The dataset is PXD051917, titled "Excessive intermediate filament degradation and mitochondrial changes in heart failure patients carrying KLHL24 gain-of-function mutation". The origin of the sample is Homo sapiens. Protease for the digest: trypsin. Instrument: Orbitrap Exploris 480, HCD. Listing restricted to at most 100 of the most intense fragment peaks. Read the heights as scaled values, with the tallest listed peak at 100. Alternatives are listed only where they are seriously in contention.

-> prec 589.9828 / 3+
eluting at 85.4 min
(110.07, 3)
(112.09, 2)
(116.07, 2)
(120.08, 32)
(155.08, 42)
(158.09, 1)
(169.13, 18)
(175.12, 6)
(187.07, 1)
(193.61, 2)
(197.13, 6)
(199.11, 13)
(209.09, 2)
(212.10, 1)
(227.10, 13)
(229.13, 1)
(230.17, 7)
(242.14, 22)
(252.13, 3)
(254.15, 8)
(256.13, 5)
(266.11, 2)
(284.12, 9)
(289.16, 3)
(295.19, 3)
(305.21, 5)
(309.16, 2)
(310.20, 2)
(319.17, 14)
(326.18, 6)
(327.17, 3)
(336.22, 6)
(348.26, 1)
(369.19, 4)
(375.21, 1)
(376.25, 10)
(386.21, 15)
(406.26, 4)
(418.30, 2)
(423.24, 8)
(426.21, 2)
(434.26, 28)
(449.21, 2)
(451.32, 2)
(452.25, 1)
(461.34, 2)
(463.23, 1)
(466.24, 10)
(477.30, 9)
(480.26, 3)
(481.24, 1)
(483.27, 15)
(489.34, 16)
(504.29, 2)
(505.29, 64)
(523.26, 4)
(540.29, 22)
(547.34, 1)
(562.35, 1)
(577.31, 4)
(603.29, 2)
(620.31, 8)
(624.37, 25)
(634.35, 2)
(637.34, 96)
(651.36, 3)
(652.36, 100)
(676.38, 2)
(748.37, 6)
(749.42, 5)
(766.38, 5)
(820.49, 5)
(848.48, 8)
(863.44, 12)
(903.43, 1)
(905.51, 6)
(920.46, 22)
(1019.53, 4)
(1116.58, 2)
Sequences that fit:
#1 [TMTpro]-EAFPVGPEPGPPGGR, secure
Chemical formula: C74[13C]7H123N19[15N]2O23
Mass error: -0.6 ppm
Explained intensity: 87%
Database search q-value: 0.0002
Source protein: Splicing regulator ARVCF (ARVCF, O00192)
Neutral mass: 1766.927 Da
Order taken from the database: none
Ion assignments: imm. R-17 (112.09), imm. F (120.08), internal-GP (155.08), y(1)-17 (158.09), internal-PV-28 (169.13), y(1) (175.12), y(4)(2+) (193.61), internal-PV (197.13), internal-PE-28 (199.11), internal-PE-18 (209.09), internal-PGG (212.10), internal-PE (227.10), y(5)(2+) (242.14), internal-PGP (252.13), internal-PVG (254.15), internal-GPE-18 (266.11), internal-GPE (284.12), y(3) (289.16), intact tag (305.21), internal-GPPG (309.16), y(7)(2+) (319.17), y(4)-17 (369.19), y(4) (386.21), a(1) (406.26), b(1) (434.26), internal-PGPPGG (463.23), y(5)-17 (466.24), a(2) (477.30), y(5) (483.27), b(2) (505.29), y(6)-17 (523.26), y(6) (540.29), y(7)-17 (620.31), a(3) (624.37), b(3)-18 (634.35), y(7) (637.34), b(3) (652.36), y(8)-18 (748.37), b(4) (749.42), y(8) (766.38), a(5) (820.49), b(5) (848.48), y(9) (863.44), y(10)-17 (903.43), b(6) (905.51), y(10) (920.46), y(11) (1019.53), y(12) (1116.58)